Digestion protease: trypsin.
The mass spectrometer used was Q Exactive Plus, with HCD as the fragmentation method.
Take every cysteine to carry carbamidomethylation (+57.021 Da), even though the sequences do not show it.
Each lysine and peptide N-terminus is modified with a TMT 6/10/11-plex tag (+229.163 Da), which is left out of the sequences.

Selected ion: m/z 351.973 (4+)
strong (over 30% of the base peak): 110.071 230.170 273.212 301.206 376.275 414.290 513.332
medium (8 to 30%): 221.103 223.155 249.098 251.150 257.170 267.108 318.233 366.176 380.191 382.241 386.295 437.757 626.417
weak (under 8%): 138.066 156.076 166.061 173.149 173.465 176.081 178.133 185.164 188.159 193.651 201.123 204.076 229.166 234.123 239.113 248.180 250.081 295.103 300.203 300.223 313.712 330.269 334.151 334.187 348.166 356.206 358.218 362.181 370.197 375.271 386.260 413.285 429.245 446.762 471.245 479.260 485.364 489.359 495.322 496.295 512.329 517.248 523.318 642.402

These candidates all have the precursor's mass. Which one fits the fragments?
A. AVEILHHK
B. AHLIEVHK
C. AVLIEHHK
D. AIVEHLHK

The answer is D.

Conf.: very high
Fragment matches: 110.071 = H immonium, 223.155 = int(HL-CO), 230.170 = intact tag, 239.113 = int(EH-CO), 249.098 = int(EH-H2O), 251.150 = int(HL), 257.170 = y2 2+, 267.108 = int(EH), 273.212 = a1, 301.206 = b1, 313.712 = y3 2+, 348.166 = int(VEH-H2O), 362.181 = int(EHL-H2O), 366.176 = int(VEH), 376.275 = y1, 380.191 = int(EHL), 382.241 = y4 2+, 386.295 = a2, 414.290 = b2, 437.757 = y5-H2O 2+, 446.762 = y5 2+, 479.260 = int(IVEH), 485.364 = a3, 495.322 = y2-H2O, 496.295 = y6 2+, 513.332 = y2, 517.248 = int(EHLH), 626.417 = y3, 642.402 = b4